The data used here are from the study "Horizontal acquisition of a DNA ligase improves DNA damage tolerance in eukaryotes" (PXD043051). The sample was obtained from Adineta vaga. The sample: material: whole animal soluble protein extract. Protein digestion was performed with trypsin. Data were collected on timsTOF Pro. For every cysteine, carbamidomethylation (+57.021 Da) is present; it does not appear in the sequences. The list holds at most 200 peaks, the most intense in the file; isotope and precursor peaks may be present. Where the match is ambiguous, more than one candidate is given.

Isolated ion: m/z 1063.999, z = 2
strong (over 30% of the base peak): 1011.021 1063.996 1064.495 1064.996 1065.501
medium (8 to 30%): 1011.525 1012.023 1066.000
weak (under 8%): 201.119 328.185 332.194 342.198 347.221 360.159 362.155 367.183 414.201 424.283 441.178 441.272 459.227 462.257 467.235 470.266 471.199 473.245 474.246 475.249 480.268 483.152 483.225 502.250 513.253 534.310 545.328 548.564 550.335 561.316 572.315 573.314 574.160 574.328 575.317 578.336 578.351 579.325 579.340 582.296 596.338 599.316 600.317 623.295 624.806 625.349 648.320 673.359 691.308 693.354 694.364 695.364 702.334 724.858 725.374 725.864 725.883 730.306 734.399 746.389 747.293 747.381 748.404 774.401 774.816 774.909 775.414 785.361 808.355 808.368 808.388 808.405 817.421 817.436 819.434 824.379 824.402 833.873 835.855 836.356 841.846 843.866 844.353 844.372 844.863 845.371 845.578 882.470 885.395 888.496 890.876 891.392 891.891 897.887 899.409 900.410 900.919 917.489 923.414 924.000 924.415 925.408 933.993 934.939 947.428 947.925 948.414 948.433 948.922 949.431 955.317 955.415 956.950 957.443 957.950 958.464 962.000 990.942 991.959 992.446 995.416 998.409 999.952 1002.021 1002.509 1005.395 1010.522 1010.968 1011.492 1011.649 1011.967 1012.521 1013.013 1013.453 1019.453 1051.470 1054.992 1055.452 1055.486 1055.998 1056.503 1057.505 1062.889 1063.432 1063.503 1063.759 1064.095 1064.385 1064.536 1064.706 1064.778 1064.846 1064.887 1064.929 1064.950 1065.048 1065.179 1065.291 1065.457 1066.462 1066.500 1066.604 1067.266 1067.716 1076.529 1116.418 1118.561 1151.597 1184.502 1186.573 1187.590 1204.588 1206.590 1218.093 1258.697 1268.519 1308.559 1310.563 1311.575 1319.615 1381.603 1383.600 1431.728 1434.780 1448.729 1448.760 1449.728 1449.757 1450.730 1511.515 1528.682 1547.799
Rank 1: VDLIHDDDQCVAFHDISK
Estimated probability: 0.99
Intensity explained: 44% | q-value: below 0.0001 | Observed mass: 2125.983 Da | Residues whose order the peaks leave open: V1-D2, C10-V11
Matched peaks: 462.26 y4; 599.32 y5; 746.39 y6; 817.42 y7; 1076.53 y9; 1204.59 y10; 1319.62 y11; 843.87 y14^2; 900.41 y15^2; 956.95 y16^2; 328.19 b3; 441.27 b4; 578.34 b5; 693.35 b6; 808.39 b7; 923.41 b8; 1051.47 b9; 1310.56 b11; 1381.60 b12; 691.31 b12^2; 1528.68 b13; 890.88 b15^2; 947.43 b16^2; 990.94 b17^2; 582.30 y5-NH3; 1186.57 y10-H2O; 891.39 y15-H2O^2; 550.34 a5; 1054.99 precursor-H2O^2; 1064.00 precursor^2; 471.20 int(AFHD); 483.15 int(HDDD); 579.34 b5 iso1; 600.32 y5 iso1; 844.37 y14^2 iso1; 891.89 y15-H2O^2 iso1; 900.92 y15^2 iso1; 924.42 b8 iso1; 947.93 b16^2 iso1; 948.43 b16^2 iso2; 957.44 y16^2 iso1; 957.95 y16^2 iso2; 1055.49 precursor-H2O^2 iso1; 1064.50 precursor^2 iso1; 1311.58 b11 iso1